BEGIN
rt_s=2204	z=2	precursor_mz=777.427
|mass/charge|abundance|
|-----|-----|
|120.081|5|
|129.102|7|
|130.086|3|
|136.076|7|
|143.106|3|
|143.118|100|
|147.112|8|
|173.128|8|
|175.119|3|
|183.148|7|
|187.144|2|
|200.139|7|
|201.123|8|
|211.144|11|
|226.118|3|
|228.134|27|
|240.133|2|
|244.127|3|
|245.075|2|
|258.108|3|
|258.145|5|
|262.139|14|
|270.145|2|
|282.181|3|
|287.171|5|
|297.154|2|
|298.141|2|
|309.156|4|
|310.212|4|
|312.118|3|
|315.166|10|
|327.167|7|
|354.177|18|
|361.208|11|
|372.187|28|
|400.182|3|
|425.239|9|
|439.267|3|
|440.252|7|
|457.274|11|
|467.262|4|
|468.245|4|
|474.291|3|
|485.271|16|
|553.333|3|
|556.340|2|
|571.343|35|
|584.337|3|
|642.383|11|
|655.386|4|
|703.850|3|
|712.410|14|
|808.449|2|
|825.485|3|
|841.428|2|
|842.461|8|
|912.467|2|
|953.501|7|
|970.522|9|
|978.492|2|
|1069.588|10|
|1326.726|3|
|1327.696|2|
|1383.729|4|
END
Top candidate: [+57.0215]-IGSGLVQEAAPLVDK [favoured]
Interpreted peaks:
129.102: y1-H2O+
130.086: y1-NH3+
143.118: a1+
147.112: y1+
183.148: internal PL-CO
200.139: a2+
211.144: internal PL
228.134: b2+
240.133: internal AAP
244.127: y2-H2O+
258.108: internal QE
258.145: internal SGL
262.139: y2+
282.181: internal APL
287.171: a3+
297.154: b3-H2O+
310.212: internal PLV
315.166: b3+
354.177: b4-H2O+
361.208: y3+
372.187: b4+
400.182: internal QEAA
425.239: internal PLVD
457.274: a5+
467.262: b5-H2O+
474.291: y4+
485.271: b5+
553.333: y5-H2O+
556.340: a6+
571.343: y5+
584.337: b6+
642.383: y6+
842.461: y8+
912.467: b9+
953.501: y9-NH3+
970.522: y9+
1069.588: y10+
1326.726: y13+

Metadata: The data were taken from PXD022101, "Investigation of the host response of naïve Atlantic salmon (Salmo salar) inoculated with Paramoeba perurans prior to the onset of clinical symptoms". The biological material was derived from Salmo salar. Recorded for this sample: material: blood serum. The proteins underwent trypsin digestion. Spectra from Q Exactive, fragmentation method HCD.